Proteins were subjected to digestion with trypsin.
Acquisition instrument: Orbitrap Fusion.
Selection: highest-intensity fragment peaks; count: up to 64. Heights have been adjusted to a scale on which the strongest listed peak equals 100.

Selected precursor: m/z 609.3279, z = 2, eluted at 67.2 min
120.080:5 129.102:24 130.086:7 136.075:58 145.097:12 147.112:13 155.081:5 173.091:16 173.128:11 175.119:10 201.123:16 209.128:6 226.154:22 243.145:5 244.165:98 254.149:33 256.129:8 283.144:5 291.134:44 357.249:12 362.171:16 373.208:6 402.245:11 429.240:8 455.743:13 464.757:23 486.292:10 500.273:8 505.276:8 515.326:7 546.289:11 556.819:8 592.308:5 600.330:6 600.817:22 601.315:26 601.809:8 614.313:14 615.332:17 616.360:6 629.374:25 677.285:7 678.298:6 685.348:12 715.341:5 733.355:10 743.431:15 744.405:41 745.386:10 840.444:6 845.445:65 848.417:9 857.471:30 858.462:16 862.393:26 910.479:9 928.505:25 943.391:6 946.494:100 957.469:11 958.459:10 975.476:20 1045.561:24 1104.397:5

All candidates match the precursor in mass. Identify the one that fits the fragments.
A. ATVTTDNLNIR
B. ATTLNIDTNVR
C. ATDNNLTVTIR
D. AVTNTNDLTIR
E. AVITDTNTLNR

Option A. b and y ions matched to peaks: 10 for A, 3 for B, 3 for C, 2 for D and 4 for E.

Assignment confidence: high, 99%
Labelled peaks: 145.097 [a2], 155.081 [b2-H2O], 173.091 [b2], 173.128 [internal TV-CO], 175.119 [y1], 201.123 [internal TV], 244.165 [a3], 254.149 [b3-H2O], 373.208 [b4], 402.245 [y3], 515.326 [y4], 600.817 [p-NH3++], 601.315 [p-NH3++ isotope], 629.374 [y5], 744.405 [y6], 845.445 [y7], 946.494 [y8], 1045.561 [y9]